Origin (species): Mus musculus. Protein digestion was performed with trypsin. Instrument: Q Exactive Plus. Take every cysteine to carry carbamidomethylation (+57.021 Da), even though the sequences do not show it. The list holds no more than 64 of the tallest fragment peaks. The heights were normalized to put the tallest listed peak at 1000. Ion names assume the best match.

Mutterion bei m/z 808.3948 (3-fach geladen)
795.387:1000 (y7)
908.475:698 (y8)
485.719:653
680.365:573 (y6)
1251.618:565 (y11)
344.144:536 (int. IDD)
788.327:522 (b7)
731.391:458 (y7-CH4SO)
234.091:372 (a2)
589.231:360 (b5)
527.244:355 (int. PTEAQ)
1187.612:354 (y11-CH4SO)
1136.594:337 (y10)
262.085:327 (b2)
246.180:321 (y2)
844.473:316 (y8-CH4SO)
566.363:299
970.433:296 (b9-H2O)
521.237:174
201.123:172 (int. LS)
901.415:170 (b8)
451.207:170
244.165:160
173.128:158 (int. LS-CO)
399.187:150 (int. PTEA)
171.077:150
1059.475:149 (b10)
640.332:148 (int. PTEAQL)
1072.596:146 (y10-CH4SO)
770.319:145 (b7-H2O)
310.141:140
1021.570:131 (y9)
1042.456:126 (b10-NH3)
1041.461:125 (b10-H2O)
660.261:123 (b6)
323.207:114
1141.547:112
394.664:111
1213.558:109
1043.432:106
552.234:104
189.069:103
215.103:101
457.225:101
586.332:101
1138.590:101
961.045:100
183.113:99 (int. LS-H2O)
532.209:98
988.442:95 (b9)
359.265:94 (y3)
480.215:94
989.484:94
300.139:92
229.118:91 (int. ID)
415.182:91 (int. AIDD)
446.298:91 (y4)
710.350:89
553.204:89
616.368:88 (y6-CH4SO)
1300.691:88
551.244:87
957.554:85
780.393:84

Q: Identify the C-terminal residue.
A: The residue is lysine (K).

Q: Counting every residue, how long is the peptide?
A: It has 22 residues.

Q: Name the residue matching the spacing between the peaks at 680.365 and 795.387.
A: The difference is 115.022, which corresponds to aspartate (D), residue mass 115.027.

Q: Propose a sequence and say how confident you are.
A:
1) CTPTEAQLSAIDDLIDSM[+15.9949]SLVK	0.99

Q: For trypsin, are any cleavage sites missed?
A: No site was missed.

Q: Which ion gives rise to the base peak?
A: m/z 795.387 is assigned as y7, that is, the last 7 residues (DSMSLVK), charge 1+.

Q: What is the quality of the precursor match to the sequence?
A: Calculated m/z: 808.3942; error: +0.8 ppm.